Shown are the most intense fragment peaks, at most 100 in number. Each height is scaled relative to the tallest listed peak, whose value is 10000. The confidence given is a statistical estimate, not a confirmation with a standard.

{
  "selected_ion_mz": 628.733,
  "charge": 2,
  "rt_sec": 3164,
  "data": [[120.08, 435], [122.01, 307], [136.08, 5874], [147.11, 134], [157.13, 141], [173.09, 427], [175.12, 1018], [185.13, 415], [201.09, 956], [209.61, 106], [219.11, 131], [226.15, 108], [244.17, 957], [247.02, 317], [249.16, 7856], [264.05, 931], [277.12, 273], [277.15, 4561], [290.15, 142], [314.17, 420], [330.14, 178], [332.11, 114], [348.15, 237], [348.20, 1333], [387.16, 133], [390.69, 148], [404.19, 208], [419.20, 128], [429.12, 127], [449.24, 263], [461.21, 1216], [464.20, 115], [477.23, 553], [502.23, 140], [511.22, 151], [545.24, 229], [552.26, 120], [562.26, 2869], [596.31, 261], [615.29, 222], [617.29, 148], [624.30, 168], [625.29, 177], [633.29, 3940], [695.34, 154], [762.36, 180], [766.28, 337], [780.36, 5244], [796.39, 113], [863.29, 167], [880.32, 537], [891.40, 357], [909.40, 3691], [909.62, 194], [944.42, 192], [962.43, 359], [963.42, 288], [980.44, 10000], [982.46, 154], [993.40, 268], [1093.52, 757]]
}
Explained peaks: 147.11 -> y1 | 244.17 -> y2 | 766.28 -> y6 | 880.32 -> y7 | 993.40 -> y8 | 264.05 -> b2 | 226.15 -> y2-H2O | 863.29 -> y7-NH3 | 247.02 -> b2-NH3 | 122.01 -> a1
Sequence: C(mmts)NINC(mmts)EEDPK
Match probability: 0.90
Lower-ranked matches: n/a
Calculated monoisotopic mass: 1255.4342 Da; Matched intensity: 7%; Bond coverage: 5 of 9; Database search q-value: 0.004; Protein: Alpha-N-acetylgalactosaminidase (Naga, Q66H12); Protein positions: 38-47; Protein's organism: Rattus norvegicus; Observed mass: 1255.451 Da
Apparently also in the isolation window: YLAEFATGNDR, 2+, precursor 628.80. Ions: 175.12 -> y1 | 277.15 -> b2 | 290.15 -> y2 | 404.19 -> y3 | 461.21 -> y4 | 477.23 -> b4 | 562.26 -> y5 | 633.29 -> y6 | 695.34 -> b6 | 780.36 -> y7 | 796.39 -> b7 | 909.40 -> y8 | 980.44 -> y9 | 1093.52 -> y10

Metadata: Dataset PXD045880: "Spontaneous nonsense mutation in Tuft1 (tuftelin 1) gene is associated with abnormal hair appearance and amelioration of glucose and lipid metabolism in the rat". Organism(s): Rattus norvegicus. The sample: strain: BXH6 recombinant inbred; material: liver; genotype: Tuft1 nonsense mutant. Protein cleavage by trypsin. Instrument: Orbitrap Exploris 480; fragmentation: HCD.